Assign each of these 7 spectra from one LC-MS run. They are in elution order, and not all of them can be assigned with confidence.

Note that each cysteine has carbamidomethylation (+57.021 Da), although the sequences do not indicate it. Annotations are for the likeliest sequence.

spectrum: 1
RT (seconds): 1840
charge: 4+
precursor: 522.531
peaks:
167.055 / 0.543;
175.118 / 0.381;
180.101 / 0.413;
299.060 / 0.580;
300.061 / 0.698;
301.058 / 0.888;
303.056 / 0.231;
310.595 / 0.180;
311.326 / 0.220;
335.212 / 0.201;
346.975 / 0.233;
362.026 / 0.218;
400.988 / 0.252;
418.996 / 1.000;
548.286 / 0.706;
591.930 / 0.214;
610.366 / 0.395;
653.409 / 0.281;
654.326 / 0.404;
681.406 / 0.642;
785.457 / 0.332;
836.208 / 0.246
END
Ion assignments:
ion	m/z
y1	175.118
y9(2+)	548.286
b6	610.366
a7	653.409
y11(2+)	654.326
b7	681.406
Putative peptide: RPAATLAVPDHNVPTTDRR
Confidence in the match: 0.90
Modified residues: none
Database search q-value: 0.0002
Taxon: Nitrospira moscoviensis

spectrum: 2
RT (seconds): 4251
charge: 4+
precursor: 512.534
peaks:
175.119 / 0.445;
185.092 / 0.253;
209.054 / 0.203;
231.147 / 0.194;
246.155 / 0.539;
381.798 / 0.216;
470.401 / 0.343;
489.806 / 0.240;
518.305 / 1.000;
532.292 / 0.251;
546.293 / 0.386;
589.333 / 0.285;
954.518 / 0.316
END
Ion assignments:
ion	m/z
y1	175.119
y4	518.305
b9(2+)	546.293
b8	954.518
Putative peptide: RGDLYLHVHILPDPVFR
Confidence in the match: 0.90
Modified residues: none
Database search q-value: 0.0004
Taxon: Nitrospira moscoviensis

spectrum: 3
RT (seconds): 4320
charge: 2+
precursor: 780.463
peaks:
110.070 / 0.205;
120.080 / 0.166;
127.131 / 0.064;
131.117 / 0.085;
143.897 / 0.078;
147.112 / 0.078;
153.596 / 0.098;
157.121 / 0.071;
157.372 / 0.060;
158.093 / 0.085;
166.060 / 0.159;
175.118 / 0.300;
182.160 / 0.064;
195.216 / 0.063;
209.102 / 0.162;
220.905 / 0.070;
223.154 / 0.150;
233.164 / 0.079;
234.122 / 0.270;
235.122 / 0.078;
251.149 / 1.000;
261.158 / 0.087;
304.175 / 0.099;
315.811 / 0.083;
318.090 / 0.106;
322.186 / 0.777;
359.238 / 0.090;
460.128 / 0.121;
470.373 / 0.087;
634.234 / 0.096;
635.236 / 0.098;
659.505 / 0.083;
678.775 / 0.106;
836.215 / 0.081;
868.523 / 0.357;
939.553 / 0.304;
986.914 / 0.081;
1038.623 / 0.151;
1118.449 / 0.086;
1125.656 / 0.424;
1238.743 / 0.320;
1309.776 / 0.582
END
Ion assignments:
ion	m/z
H immonium	110.070
y1-17	158.093
y1	175.118
internal-HA	209.102
a2	223.154
b2	251.149
b3-18	304.175
b3	322.186
y3	359.238
y8	868.523
y9	939.553
y10	1038.623
y11	1125.656
y12	1238.743
y13	1309.776
Putative peptide: LHALSVAPLLGEAIR
Confidence in the match: 0.99
Modified residues: none
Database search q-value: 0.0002
Taxon: Nitrospira moscoviensis

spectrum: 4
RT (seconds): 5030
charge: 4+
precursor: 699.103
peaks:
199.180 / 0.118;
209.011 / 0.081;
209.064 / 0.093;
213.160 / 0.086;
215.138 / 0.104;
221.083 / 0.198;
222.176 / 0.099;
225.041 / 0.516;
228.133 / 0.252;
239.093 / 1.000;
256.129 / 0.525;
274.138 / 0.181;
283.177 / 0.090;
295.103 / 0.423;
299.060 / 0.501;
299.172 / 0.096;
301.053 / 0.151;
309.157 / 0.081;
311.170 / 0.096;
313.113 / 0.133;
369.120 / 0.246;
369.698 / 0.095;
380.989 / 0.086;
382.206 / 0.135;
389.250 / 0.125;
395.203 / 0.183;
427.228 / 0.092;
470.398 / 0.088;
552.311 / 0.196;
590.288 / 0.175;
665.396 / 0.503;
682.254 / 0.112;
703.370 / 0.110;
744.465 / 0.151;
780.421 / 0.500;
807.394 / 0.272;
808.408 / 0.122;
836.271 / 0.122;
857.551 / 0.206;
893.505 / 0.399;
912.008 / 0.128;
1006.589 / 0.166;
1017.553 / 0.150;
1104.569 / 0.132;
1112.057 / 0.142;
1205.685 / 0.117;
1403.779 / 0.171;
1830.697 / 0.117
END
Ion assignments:
ion	m/z
b3-18	256.129
b3	274.138
internal-INA	299.172
y3	389.250
y4	552.311
y5	665.396
y6	780.421
y7	893.505
y8	1006.589
y10	1205.685
y12	1403.779
Putative peptide: SSVINAGDGWHEHPTQALLDLYTIR
Confidence in the match: 0.90
Modified residues: none
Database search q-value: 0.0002
Taxon: Nitrospira moscoviensis

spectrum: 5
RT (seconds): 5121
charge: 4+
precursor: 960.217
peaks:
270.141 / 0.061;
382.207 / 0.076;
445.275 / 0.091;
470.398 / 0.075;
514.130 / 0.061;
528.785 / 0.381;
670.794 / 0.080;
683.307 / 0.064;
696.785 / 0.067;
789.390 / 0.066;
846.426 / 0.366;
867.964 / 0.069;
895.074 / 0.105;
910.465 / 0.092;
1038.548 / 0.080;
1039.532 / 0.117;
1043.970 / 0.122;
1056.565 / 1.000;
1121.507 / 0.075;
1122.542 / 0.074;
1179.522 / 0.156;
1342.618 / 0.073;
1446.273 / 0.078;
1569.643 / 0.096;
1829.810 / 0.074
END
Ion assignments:
ion	m/z
internal-PAT	270.141
internal-PIGN	382.207
y4	445.275
y10(2+)	528.785
y8	846.426
b26(3+)	895.074
y10-18	1038.548
y10-17	1039.532
y10	1056.565
b21(2+)	1121.507
Putative peptide: DTSEAETGHAFGHLDFLKEVGDPATGVPIGNTEANLK
Confidence in the match: 0.60

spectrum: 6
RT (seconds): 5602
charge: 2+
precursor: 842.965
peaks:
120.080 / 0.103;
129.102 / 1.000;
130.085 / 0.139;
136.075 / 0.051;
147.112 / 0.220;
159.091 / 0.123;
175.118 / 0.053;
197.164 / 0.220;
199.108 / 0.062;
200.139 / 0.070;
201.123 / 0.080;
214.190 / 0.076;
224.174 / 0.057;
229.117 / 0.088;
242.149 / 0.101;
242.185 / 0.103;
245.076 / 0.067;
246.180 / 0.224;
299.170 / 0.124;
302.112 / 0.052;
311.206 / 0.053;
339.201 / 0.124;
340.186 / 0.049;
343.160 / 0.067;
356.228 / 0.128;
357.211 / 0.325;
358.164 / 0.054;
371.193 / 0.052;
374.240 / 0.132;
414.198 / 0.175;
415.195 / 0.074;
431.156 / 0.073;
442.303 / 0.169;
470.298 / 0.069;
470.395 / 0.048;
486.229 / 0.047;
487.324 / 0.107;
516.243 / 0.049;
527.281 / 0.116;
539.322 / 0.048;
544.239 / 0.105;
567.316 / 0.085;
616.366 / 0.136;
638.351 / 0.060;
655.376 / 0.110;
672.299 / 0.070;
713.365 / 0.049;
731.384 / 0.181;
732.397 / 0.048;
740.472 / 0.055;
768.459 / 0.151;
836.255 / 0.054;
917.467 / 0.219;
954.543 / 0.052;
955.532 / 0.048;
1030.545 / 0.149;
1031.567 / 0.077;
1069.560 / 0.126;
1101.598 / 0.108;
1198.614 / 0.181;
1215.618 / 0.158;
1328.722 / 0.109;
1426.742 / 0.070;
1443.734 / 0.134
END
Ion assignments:
ion	m/z
y1-18	129.102
y1-17	130.085
y1	147.112
W immonium	159.091
internal-ID-28	201.123
a2	214.190
b2-18	224.174
internal-ID	229.117
internal-LQ	242.149
b2	242.185
internal-DE	245.076
y2	246.180
internal-INA	299.170
internal-WD	302.112
b3-18	339.201
b3-17	340.186
internal-DIN	343.160
y3-18	356.228
b3	357.211
internal-ELQ	371.193
y3	374.240
internal-DINA	414.198
internal-LWD	415.195
internal-WDE	431.156
a4	442.303
b4	470.298
y4	487.324
internal-LWDE	544.239
b5-17	567.316
y5	616.366
b6-17	638.351
b6	655.376
y12-18(2+)	713.365
y6	731.384
b7	768.459
y7	917.467
b8	954.543
y8	1030.545
b9	1069.560
y9	1101.598
b10	1198.614
y10	1215.618
y11	1328.722
y12-17	1426.742
y12	1443.734
Putative peptide: KIDINALWDELQVK
Confidence in the match: 0.99
Modified residues: none
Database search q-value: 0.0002
Taxon: Nitrospira moscoviensis

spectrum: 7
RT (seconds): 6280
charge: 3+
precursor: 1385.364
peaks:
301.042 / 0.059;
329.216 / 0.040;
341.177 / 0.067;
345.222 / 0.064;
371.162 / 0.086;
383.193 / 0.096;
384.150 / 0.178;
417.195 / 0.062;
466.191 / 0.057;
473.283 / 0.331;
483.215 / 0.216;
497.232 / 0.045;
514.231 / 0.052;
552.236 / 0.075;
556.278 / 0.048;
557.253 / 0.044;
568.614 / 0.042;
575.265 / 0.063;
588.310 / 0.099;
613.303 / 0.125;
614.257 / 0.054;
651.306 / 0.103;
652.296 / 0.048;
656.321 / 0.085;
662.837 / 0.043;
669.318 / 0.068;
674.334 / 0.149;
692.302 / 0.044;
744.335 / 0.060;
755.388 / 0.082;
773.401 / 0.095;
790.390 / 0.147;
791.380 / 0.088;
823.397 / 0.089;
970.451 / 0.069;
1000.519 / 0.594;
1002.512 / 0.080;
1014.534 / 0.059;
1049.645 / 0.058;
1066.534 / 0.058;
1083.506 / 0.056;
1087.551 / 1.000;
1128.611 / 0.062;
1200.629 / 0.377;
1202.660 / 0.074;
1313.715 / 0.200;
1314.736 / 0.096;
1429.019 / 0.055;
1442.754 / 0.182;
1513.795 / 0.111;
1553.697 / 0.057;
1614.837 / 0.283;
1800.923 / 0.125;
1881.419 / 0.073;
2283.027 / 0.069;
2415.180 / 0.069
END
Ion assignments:
ion	m/z
y3	345.222
internal-PGVE	383.193
internal-PGDN	384.150
b4	417.195
y4	473.283
internal-PGDNV	483.215
internal-PGVEM	514.231
b6-18	557.253
b6	575.265
y5	588.310
internal-PGVEMV	613.303
b7-18	656.321
b7	674.334
b8-18	755.388
b8	773.401
y7	790.390
y9	1000.519
b10	1014.534
y10	1087.551
y11	1200.629
y12	1313.715
y13	1442.754
y14	1513.795
y15	1614.837
y17	1800.923
Putative peptide: TTDVTGVVQLNPGVEMVMPGDNVSVTAELISPIAMDQGLR
Confidence in the match: 0.90
Modified residues: none
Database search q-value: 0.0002
Taxon: Nitrospira moscoviensis

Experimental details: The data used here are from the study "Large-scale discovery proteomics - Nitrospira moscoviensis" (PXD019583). Taxonomy: Nitrospira moscoviensis. Deep discovery proteomics of the nitrite-oxidizing bacterium Nitrospira moscoviensis grown on nitrite in a membrane bioreactor, to confirm expression of a genome-scale metabolic model. A soluble/whole-cell protein digest was split into 8 high pH reversed-phase fractions, and a membrane protein fraction was digested with five protease schemes; each was injected in duplicate. Experimental condition: run type: fraction series; strain: M-1; genome: NZ_CP011801.1; material: cells; medium: NOB mineral salts medium with nitrite; setting: membrane bioreactor, steady state; extract: soluble protein fraction, high pH reversed-phase fractionated; fraction: high pH fraction 7. Protease used: trypsin. Data were collected on Q Exactive.